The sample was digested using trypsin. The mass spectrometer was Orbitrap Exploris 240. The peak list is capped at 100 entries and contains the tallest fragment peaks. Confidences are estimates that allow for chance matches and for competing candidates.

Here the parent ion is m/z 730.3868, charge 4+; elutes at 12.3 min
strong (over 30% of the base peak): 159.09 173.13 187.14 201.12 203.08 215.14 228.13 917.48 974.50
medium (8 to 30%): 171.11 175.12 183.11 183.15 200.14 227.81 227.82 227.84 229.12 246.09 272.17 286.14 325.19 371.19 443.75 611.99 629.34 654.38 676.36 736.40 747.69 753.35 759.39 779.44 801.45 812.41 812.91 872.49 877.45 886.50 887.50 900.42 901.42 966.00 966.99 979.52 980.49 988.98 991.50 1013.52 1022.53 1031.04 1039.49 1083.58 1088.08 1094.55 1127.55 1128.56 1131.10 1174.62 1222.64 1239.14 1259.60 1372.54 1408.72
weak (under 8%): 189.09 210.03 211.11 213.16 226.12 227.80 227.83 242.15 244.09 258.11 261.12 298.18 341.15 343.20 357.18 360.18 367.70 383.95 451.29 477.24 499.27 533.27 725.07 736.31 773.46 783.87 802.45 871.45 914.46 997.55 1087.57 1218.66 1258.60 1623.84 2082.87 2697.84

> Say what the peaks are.
y1 +R 175.12; y6 736.40; y8 +KD 979.52; y9 +D 1094.55; y10 +K 1222.64; y11 +W 1408.72; y13²⁺ +NT 812.41; y15²⁺ +PI 917.48; y15³⁺ 611.99; y16²⁺ +N 974.50; y17²⁺ +L 1031.04; y18²⁺ +L 1087.57; y19²⁺ +S 1131.10; y20²⁺ +S 1174.62; y21²⁺ +E 1239.14; b2 +TL 215.14; b4 +AG 343.20; y16-NH3²⁺ 966.00; y17-NH3²⁺ 1022.53; b4-H2O 325.19; a2 187.14; internal-AGV 228.13; internal-LAG 242.15; internal-GVE 286.14; internal-AGVE 357.18; imm W 159.09; y18²⁺ iso1 1088.08

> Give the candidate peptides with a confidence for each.
TLAGVESSLLNPINTWKDKDEFIATR, firm, 99%

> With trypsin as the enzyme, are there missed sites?
Uncut after K17 and K19; total 2.